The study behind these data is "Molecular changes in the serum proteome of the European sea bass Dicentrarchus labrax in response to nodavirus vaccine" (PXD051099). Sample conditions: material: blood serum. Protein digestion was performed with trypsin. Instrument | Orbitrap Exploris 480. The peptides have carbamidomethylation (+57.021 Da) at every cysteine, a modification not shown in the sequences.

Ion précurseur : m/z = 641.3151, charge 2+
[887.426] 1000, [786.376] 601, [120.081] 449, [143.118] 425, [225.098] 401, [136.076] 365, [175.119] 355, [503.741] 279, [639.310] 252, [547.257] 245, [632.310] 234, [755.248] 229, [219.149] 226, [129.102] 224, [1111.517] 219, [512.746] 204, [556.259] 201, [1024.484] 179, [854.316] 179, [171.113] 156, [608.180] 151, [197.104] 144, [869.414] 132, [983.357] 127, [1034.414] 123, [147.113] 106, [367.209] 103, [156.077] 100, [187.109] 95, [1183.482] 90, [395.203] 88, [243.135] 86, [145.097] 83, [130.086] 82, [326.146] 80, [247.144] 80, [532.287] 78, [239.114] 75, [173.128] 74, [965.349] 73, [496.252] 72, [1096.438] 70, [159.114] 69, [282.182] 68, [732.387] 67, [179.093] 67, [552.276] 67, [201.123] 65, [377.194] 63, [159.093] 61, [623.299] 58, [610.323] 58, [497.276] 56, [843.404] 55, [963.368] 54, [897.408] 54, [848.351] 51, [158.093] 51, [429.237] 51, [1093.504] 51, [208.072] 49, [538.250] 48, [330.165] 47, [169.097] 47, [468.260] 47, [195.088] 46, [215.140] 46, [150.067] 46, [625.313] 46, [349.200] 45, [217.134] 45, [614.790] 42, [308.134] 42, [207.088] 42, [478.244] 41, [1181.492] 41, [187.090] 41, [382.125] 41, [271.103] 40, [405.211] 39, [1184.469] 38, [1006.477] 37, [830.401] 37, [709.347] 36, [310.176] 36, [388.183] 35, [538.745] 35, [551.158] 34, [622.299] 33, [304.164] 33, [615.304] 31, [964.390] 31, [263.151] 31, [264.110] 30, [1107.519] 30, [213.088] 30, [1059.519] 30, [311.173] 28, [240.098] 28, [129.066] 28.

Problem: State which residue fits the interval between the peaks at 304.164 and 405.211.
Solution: gap=101.047; residue=threonine (T); residue mass=101.048

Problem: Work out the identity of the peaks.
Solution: 120.081 immonium F | 143.118 a2+ | 158.093 y1-NH3+ | 171.113 b2+ | 173.128 int IS-CO | 175.119 y1+ | 197.104 int SH-CO | 201.123 int IS | 207.088 int SH-H2O | 225.098 int SH | 239.114 int HT | 304.164 y2+ | 308.134 int SHT-H2O | 326.146 int SHT | 367.209 a4+ | 377.194 b4-H2O+ | 388.183 y3-NH3+ | 395.203 b4+ | 405.211 y3+ | 468.260 a5+ | 478.244 b5-H2O+ | 496.252 b5+ | 503.741 y8-H2O++ | 512.746 y8++ | 547.257 y9-H2O++ | 552.276 y4+ | 556.259 y9++ | 625.313 b6-H2O+ | 632.310 parent-H2O++ | 639.310 y5+ | 786.376 y6+ | 869.414 y7-H2O+ | 887.426 y7+ | 1006.477 y8-H2O+ | 1024.484 y8+ | 1093.504 y9-H2O+ | 1107.519 b10+ | 1111.517 y9+

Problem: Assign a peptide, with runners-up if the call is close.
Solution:
* GISHTFSFTER (prob. 99%)

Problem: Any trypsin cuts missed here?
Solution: There are none.

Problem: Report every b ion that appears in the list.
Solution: b2, b4, b5 and b10.